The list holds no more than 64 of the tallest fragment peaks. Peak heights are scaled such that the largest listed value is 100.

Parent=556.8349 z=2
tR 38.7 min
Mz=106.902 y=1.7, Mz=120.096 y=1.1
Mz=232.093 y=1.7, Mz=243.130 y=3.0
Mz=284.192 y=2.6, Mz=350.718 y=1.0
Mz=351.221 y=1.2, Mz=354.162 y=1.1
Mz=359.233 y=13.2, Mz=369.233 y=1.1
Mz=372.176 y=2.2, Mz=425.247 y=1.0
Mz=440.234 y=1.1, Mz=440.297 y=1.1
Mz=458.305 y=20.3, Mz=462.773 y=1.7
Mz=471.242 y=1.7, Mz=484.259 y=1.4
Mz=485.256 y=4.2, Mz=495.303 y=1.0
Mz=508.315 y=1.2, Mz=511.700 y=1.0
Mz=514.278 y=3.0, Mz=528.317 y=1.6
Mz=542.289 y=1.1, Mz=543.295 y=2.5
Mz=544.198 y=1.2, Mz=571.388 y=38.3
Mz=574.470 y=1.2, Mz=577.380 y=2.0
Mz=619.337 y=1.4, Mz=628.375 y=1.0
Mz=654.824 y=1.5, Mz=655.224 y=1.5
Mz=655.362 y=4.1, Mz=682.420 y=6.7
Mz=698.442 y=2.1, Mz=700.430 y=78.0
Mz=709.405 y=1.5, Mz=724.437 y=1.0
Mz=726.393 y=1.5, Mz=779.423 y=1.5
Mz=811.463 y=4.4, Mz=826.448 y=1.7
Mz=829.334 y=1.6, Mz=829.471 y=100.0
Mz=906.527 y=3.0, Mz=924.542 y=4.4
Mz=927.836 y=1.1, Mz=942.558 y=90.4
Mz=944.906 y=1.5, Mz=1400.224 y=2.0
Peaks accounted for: y3 +ALR 359.233, y4 +V 458.305, y5 +L 571.388, y6 +E 700.430, y6++ 350.718, y7 +E 829.471, y8 +L 942.558, y9++ +I 528.317, b3 +GIL 284.192, b6 +EEL 655.362, y4-H2O 440.297, y6-H2O 682.420, y7-H2O 811.463, y8-H2O 924.542, y8-H2O++ 462.773, internal LE 243.130, internal LEE-H2O 354.162, internal LEE 372.176, internal EELV 471.242, internal ILEE 485.256
Candidate sequences:
1. GILEELVALR | 99%
Modified residues: none
Molecular formula: C50H89N13O15
Mass error: -4.4 ppm
Explained intensity: 89%
Cleavages seen: 7 of 9
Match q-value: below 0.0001
Organism: Periconia digitata
Neutral mass: 1111.655 Da
Stretches of unproven order: A8-R10

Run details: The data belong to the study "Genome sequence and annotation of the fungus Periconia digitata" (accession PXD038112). Species sampled: Periconia digitata. Recorded for this sample: strain: Y3 (CNCM I-4278); material: mycelium. The proteins were cleaved with trypsin. Mass spectrometer: timsTOF Pro.